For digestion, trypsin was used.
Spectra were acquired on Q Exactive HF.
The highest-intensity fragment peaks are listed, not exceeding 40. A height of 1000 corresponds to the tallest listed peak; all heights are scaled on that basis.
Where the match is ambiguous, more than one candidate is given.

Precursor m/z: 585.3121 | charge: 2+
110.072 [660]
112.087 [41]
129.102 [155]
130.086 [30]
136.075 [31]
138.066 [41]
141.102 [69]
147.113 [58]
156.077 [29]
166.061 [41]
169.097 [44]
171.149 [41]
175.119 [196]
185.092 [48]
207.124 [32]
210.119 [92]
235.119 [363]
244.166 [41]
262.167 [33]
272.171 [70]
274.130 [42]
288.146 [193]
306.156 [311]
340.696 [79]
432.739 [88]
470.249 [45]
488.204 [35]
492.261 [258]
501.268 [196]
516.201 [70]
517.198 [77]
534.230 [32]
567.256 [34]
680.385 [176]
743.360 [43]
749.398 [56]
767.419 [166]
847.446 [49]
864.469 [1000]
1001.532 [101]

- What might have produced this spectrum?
  APHPSPLSAHR
Reliability: 99%

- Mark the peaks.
  110.072 is imm H | 112.087 is imm R-NH3 | 141.102 is a_2 | 169.097 is b_2 | 175.119 is y_1 | 185.092 is internal PS | 207.124 is internal PH-CO | 235.119 is internal PH | 288.146 is b_3-H2O | 306.156 is b_3 | 340.696 is y_6²⁺ | 432.739 is y_8²⁺ | 470.249 is y_4 | 492.261 is y_9-H2O²⁺ | 501.268 is y_9²⁺ | 680.385 is y_6 | 749.398 is y_7-H2O | 767.419 is y_7 | 847.446 is y_8-NH3 | 864.469 is y_8 | 1001.532 is y_9

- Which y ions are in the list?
  y1, y4, y6, y7, y8 and y9.